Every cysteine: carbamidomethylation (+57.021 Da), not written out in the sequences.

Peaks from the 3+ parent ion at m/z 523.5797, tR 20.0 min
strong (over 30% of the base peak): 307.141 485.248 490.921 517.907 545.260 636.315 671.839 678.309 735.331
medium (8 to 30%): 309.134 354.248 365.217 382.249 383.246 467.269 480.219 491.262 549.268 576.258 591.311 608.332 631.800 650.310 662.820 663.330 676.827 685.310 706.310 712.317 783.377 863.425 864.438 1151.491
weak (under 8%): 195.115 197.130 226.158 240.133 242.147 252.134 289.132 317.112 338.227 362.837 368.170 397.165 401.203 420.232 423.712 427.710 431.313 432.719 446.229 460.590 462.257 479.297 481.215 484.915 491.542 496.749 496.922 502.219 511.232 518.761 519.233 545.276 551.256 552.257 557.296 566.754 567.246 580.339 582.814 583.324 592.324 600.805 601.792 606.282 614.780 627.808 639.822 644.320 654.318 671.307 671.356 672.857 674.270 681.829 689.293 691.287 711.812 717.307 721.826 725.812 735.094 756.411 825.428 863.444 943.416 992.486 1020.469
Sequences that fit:
- KAS[Phospho]LPEKGEEICK, very high, 99%
PTMs: phosphorylation on S3 | Explained intensity: 54% | Bonds covered: 10 of 12 | Protein match: Cysteinyl leukotriene receptor 1 (CYSLTR1, Q9Y271) | Residues: 324-336 | Organism: Homo sapiens | Order taken from the database: K1-A2, S3-L4
Fragment matches: 735.33: y6, 517.91: parent-NH3^3, 490.92: parent-H3PO4^3, 671.84: y12-H3PO4^2, 636.32: y11-H3PO4^2, 545.26: y9^2, 678.31: y5, 307.14: y2, 706.31: b6, 608.33: b6-H3PO4, 382.25: b4-H3PO4, 863.43: y7, 549.27: y4, 480.22: b4, 662.82: b12-H3PO4^2, 685.31: y11^2, 712.32: y12-NH3^2, 631.80: b11^2, 689.29: b6-NH3, 992.49: y8, 420.23: y3, 446.23: b8^2, 368.17: y6^2, 289.13: y2-H2O, 711.81: b12^2, 423.71: y7-NH3^2, 496.75: y8^2, 566.75: b10-NH3^2, 1020.47: b9, 479.30: b5-H3PO4, 502.22: b9-NH3^2, 582.81: b11-H3PO4^2

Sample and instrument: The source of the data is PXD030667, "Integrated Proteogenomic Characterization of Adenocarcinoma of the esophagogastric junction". This one is from Homo sapiens. Digest: trypsin. Which instrument? autoflex.